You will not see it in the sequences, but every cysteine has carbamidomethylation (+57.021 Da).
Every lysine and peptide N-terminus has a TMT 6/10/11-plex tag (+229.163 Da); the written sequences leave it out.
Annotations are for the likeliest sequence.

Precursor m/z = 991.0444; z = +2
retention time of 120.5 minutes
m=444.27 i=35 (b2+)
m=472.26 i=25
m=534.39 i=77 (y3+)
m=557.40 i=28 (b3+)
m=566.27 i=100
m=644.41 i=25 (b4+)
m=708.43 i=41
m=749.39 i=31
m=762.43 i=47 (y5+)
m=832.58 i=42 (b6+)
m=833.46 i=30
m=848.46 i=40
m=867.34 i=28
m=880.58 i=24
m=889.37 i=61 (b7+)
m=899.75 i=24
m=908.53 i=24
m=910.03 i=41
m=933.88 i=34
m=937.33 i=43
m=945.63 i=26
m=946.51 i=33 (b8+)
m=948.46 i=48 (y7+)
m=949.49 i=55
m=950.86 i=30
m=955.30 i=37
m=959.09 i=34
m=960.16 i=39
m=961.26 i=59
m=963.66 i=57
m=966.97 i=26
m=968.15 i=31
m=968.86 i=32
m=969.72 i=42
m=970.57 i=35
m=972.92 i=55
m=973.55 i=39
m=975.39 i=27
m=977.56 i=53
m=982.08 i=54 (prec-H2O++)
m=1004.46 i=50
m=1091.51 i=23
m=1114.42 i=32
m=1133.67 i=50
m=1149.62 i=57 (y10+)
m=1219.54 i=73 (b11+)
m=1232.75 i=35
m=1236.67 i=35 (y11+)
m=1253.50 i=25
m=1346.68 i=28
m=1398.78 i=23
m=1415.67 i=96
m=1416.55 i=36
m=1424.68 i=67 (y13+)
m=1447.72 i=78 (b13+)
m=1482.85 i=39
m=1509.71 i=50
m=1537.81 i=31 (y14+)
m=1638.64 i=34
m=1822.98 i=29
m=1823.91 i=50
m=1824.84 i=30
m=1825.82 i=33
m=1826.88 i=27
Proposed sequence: TLLSTSGGSADIDASK - secure
Chemical formula: C78[13C]8H147N19[15N]2O31
Calculated mass: 1980.0781 Da
Precursor error: -1.9 ppm
Backbone bonds with an ion: 10 of 15
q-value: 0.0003
Protein: Volume-regulated anion channel subunit LRRC8B (Lrrc8b, Q5DU41)
Residues: 188-203
Taxon: Mus musculus
Observed mass: 1980.074 Da

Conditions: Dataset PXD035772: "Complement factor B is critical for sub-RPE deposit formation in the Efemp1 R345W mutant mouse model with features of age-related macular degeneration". Source species: Mus musculus. Digestion of the proteins employed trypsin. Measured on Orbitrap Fusion Lumos (CID). Fragment masses are of low resolution, good to about 0.5 m/z.